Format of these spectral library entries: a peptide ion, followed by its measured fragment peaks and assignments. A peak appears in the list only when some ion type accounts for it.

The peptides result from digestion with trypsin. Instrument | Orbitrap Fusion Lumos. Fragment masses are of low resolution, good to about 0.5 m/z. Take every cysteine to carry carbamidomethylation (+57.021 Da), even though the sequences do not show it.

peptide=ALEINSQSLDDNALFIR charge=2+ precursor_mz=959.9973
```text
120.19(160) <imm. F>
157.10(732) <a2>
175.18(598) <y1>
185.12(1000) <b2>
270.22(213) <y2-H2O>
288.27(288) <y2>
314.25(747) <b3>
399.35(230) <a4>
427.31(178) <b4>
435.36(313) <y3>
513.39(139) <a5>
548.35(211) <y4>
611.35(136) <b6-NH3>
628.32(154) <b6>
646.55(142) <y11++>
733.46(340) <y6>
734.48(173) <y6 isotope>
848.57(339) <y7>
928.60(340) <a9>
963.46(264) <y8>
1076.71(193) <y9>
1077.71(164) <y9 isotope>
1163.69(287) <y10>
```
ID confidence: confident, 99%

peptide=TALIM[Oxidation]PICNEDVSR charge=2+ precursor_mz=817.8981
```text
145.14(63) <a2>
173.17(324) <b2>
175.26(161) <y1>
244.22(74) <y2-H2O>
258.21(58) <a3>
286.22(520) <b3>
343.24(161) <y3-H2O>
361.29(113) <y3>
371.30(93) <a4>
399.27(147) <b4>
476.17(67) <y4>
528.30(86) <b5-H2O>
545.39(167) <y9++>
719.49(54) <y6>
809.05(179) <precursor-H2O++>
879.57(153) <y7>
992.47(69) <y8>
1089.44(1000) <y9>
1090.40(153) <y9 isotope>
1236.53(70) <y10>
```
ID confidence: confident, 99%

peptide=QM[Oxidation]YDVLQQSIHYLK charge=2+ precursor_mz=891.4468
```text
101.10(109) <a1>
110.19(424) <imm. H>
136.09(283) <imm. Y>
147.16(307) <y1>
242.17(157) <y2-H2O>
258.17(145) <b2-H2O>
259.11(777) <b2-NH3>
276.14(354) <b2>
421.22(97) <b3-H2O>
423.26(406) <y3>
424.23(159) <y3 isotope>
537.22(1000) <b4-NH3>
538.23(413) <b4-NH3 isotope>
542.29(103) <y4-H2O>
554.19(104) <b4>
560.30(585) <y4>
636.29(294) <b5-NH3>
637.26(135) <b5-NH3 isotope>
653.38(106) <b5>
673.44(142) <y5>
749.36(120) <b6-NH3>
760.42(232) <y6>
870.49(131) <y7-H2O>
871.44(241) <y7-NH3>
882.91(729) <precursor-H2O++>
888.52(212) <y7>
1016.57(216) <y8>
1129.66(234) <y9>
```
ID confidence: confident, 99%